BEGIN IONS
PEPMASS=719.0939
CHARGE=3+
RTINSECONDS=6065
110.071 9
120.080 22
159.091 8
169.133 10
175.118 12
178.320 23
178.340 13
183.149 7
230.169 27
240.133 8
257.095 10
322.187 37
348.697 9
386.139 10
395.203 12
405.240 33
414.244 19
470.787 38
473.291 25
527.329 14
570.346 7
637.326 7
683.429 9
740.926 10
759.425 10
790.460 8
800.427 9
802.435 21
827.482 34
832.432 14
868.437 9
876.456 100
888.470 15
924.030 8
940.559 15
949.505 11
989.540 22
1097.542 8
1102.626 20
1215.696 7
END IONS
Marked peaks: 175.118 y1 | 395.203 y3 | 637.326 y5 | 876.456 y8 | 989.540 y9 | 1102.626 y10 | 1215.696 y11 | 473.291 b2 | 570.346 b3 | 683.429 b4 | 827.482 b6 | 414.244 b6^2 | 940.559 b7 | 470.787 b7^2 | 527.329 b8^2 | 405.240 b6-H2O^2 | 240.133 internal PAA | 230.169 tag ion
Potential peptides:
#1 K(tmt)DPLSGLLLLPAALEGYR (medium)
#2 (tmt)-KDPLSGLLLLPAALEGYR (very low)
Too few site-determining ions to place the modification firmly.
Source protein: Envoplakin (EVPL, Q92817)
Residues: 2002-2019
Taxon: Homo sapiens

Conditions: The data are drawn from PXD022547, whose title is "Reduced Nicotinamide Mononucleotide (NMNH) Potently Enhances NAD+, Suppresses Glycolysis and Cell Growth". Sampled organism(s): Homo sapiens. Sample details: material: cultured cells. enzyme=trypsin. For these measurements the instrument was Orbitrap Fusion Lumos and fragmentation was done by HCD.